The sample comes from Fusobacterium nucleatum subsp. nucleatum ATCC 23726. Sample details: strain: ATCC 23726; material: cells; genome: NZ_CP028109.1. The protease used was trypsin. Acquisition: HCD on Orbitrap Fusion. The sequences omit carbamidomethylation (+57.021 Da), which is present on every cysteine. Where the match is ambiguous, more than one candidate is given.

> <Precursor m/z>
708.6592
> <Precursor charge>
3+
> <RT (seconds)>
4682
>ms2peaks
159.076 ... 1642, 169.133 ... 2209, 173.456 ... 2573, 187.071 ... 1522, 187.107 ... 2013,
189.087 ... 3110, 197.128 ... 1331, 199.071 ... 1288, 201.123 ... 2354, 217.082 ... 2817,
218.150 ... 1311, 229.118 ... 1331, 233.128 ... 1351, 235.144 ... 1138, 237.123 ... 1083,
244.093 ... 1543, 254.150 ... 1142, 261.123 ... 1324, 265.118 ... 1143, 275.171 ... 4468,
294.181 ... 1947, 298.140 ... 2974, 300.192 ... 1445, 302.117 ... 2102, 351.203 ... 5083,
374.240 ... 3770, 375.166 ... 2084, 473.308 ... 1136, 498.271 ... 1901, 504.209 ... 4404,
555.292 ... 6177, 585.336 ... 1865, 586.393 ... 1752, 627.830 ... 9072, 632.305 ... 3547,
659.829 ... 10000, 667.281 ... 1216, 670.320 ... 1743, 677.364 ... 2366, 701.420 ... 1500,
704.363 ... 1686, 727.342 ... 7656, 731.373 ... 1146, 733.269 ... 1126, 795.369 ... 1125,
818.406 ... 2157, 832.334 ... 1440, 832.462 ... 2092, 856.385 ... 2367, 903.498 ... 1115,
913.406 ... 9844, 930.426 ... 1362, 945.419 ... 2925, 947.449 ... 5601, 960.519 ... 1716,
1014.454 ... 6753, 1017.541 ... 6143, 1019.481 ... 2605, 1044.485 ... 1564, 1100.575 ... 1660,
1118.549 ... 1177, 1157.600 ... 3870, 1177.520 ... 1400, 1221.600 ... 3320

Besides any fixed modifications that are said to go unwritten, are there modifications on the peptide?
Nope.

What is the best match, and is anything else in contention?
1. DTVKPYNEYTGEGDGFGFK [near certain, 99%]

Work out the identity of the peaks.
a2+: 189.087
b2-H2O+: 199.071
b2+: 217.082
internal-GEG: 244.093
y2+: 294.181
b3-H2O+: 298.140
y3+: 351.203
internal-PYN: 375.166
y4+: 498.271
internal-PYNE: 504.209
y5+: 555.292
y6+: 670.320
b6+: 704.363
y7+: 727.342
b7+: 818.406
y8+: 856.385
y9+: 913.406
b8-NH3+: 930.426
b8+: 947.449
y10+: 1014.454
y11+: 1177.520
Probable co-eluting peptide: VPGM[Oxidation]GGAMDLVVGAK/2 at m/z 709.36, with b2+ 197.128, y2+ 218.150, b3+ 254.150, y3+ 275.171, y4+ 374.240, y5+ 473.308, y6+ 586.393, y7+ 701.420, b9+ 832.334, y8+ 832.462, y9+ 903.498, b10+ 945.419, y10+ 960.519, y11+ 1017.541, b11+ 1044.485, y13+ 1221.600